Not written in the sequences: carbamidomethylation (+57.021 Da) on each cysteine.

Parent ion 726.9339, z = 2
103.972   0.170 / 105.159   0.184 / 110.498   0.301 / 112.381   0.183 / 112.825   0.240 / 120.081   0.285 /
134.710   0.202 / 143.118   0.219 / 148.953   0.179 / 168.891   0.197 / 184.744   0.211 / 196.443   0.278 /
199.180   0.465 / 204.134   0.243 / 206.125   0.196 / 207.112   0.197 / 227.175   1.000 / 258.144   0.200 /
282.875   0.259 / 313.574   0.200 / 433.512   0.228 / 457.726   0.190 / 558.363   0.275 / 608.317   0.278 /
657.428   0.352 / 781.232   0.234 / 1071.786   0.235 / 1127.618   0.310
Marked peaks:
204.134: y2 +GK
558.363: y6
657.428: y7 +V
1127.618: y11
227.175: b2 +IL
199.180: a2
Proposed sequence: ILVPNQMVGAIIGK
Est. probability: 90%
Chemical formula: C66H117N17O17S | Calculated monoisotopic mass: 1451.8534 Da | Precursor mass error: -0.1 ppm | Share of listed intensity explained: 35% | Species: Sparus aurata | Order not shown by the fragments: P4-M7, G9-I12, G13-K14

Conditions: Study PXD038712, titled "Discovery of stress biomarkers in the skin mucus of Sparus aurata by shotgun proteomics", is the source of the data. The analysed material came from Sparus aurata. The sample: material: skin mucus; treatment: hypoxia. Digestion: trypsin. Mass spectrometer: Q Exactive.